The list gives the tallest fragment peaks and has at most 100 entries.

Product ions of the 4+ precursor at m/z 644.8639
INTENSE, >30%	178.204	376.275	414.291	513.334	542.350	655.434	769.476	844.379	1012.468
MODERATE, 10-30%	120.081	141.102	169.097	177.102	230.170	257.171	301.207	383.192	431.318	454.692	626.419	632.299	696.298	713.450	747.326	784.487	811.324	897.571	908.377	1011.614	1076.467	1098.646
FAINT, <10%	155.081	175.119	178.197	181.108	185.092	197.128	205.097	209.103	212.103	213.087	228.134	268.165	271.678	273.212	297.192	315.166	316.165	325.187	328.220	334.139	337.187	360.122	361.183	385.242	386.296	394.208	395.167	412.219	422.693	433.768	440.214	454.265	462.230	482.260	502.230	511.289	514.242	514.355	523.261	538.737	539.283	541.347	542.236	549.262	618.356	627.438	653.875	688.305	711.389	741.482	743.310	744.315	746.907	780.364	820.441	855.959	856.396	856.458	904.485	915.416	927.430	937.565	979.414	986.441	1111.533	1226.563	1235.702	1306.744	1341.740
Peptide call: (+229.16)-AIQINPAFADAHSNLASIHK(+229.16)
Estimated probability: 99%
Also possible: none in contention
PTMs: a TMT 6/10/11-plex tag on the N-terminus and a TMT 6/10/11-plex tag on K20; Calculated mass: 2575.4277 Da; Error: -0.4 ppm; Taxon: Mus musculus; Neutral mass: 2575.426 Da; Residues whose order the peaks leave open: none
Fragment matches: b3 (542.350); b5 (769.476); y2 (513.334); y1 (376.275); b2 (414.291); b4 (655.434); y4 (713.450); whole tag (230.170); y5 (784.487); y8 (1098.646); imm(F) (120.081); b1 (301.207); y2(2+) (257.171); y7 (1011.614); y3 (626.419); internal PA (169.097); internal PA-28 (141.102); y6 (897.571); y9 (1235.702); y13(2+) (820.441); a2 (386.296); a3 (514.355); y15(2+) (904.485); b7 (937.565); internal IN (228.134); y9(2+) (618.356); internal NP (212.103); a4 (627.438); y11(2+) (711.389); a5 (741.482); internal PAFAD (502.230); internal AH (209.103); a1 (273.212); y10(2+) (653.875); y12(2+) (746.907); internal LASI (385.242); y14(2+)+i (856.458); internal FAD (334.139); y10 (1306.744); internal PAF (316.165); b11 (1341.740); internal ADAH (395.167); y14(2+) (855.959); internal INP (325.187); internal SNL (315.166); internal AH-28 (181.108)

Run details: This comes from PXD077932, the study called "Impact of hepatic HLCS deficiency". This sample is of Mus musculus origin. Conditions of this sample: run type: fraction series; material: liver; genotype: Hlcs floxed; time: 24 h fasted; tmt mix: eGFP-injected control and iCre-injected Hlcs liver knockout; fraction: 10. Proteolytic enzyme: trypsin. The spectra come from Orbitrap Fusion Lumos, and fragmentation was by HCD.